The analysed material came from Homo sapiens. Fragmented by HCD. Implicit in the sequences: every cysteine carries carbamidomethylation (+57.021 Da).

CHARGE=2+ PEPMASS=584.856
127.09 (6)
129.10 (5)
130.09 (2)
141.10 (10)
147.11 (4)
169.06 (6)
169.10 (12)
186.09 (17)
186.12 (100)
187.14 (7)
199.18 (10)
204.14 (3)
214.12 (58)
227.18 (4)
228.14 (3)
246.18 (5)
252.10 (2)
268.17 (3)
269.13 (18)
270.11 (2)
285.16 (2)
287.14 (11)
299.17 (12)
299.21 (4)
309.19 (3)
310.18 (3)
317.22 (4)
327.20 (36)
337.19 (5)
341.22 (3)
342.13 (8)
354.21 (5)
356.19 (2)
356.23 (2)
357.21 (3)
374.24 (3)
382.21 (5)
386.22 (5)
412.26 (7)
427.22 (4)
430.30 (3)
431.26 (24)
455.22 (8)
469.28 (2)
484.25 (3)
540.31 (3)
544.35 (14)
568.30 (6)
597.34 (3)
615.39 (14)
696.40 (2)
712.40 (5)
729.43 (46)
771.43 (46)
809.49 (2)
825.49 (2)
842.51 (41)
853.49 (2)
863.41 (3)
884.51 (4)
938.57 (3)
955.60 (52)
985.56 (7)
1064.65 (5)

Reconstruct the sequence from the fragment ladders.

From precursor m/z 584.856 and charge 2+, the neutral mass comes to 1167.697 Da.

With water plus a proton (19.018) as the starting point, the y ladder from the C-terminus reads:
y1 147.11: +128.09 = K
y2 246.18: +99.07 = V
y3 374.24: +128.06 = Q
y4 431.26: +57.02 = G
y5 544.35: +113.09 = L/I
y6 615.39: +71.04 = A
y7 729.43: +114.04 = N
y8 842.51: +113.08 = L/I
y9 955.60: +113.09 = L/I
Whole peptide (MH+) minus the last y ion: 213.10 = possibly G + R, or N + V

b series, read from the N-terminus, starting from a proton (1.007):
b2 214.12: +213.11 = possibly G + R, or N + V
b3 327.20: +113.08 = L/I

The steps fix {213.11}LLNALGQVK, where a mass stands for residues that they leave open. L stands for leucine or isoleucine, which have the same mass.

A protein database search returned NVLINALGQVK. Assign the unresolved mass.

Gap 213.11 -> NV (213.111)
Whole peptide: calculated 1167.698 Da, measured 1167.697.

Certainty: very strong
Peaks accounted for:
y1-H2O 129.10
y1-NH3 130.09
y1 147.11
NA internal 186.09
a2 186.12
LI-CO internal 199.18
b2 214.12
LI internal 227.18
IN internal 228.14
y2 246.18
GQV internal 285.16
INA internal 299.17
a3 299.21
b3-H2O 309.19
b3-NH3 310.18
b3 327.20
LIN internal 341.22
NALG internal 356.19
y3-H2O 356.23
y3-NH3 357.21
y3 374.24
LINA internal 412.26
y4 431.26
y5 544.35
y6 615.39
y7-NH3 712.40
y7 729.43
y8-NH3 825.49
y8 842.51
y9-NH3 938.57
y9 955.60